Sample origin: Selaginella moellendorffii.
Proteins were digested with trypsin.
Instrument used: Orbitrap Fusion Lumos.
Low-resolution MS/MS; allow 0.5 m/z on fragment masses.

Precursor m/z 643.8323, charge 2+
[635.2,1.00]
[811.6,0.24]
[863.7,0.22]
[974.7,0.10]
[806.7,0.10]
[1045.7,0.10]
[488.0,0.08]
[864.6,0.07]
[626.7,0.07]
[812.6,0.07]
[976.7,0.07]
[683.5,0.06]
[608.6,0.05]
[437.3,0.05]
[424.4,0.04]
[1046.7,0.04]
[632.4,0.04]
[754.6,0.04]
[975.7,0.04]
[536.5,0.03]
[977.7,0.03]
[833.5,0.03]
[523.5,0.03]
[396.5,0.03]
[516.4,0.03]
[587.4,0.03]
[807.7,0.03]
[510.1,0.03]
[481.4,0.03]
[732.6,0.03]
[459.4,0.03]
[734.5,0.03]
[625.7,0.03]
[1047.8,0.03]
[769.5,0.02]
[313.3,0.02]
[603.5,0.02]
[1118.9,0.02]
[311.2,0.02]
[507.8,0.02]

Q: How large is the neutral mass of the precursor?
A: The neutral mass is 1285.650 Da, from (m/z − 1.00728) × 2.

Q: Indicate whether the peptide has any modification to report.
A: Yes: oxidation on M7.

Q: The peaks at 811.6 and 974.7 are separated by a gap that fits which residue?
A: Difference 163.1, in line with tyrosine (Y) (residue mass 163.1).

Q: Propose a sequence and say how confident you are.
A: QLAYGAM[+15.9949]VYVR
Assignment confidence: firm
Competing matches: none in contention

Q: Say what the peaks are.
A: 313.3 = b3+, 437.3 = y3+, 459.4 = b4-NH3+, 488.0 = y8++, 516.4 = b5-NH3+, 523.5 = y9++, 536.5 = y4+, 587.4 = b6-NH3+, 635.2 = precursor-H2O++, 683.5 = y5+, 734.5 = b7-NH3+, 754.6 = y6+, 811.6 = y7+, 812.6 = y7+ 13C, 833.5 = b8-NH3+, 974.7 = y8+, 975.7 = y8+ 13C, 1045.7 = y9+, 1046.7 = y9+ 13C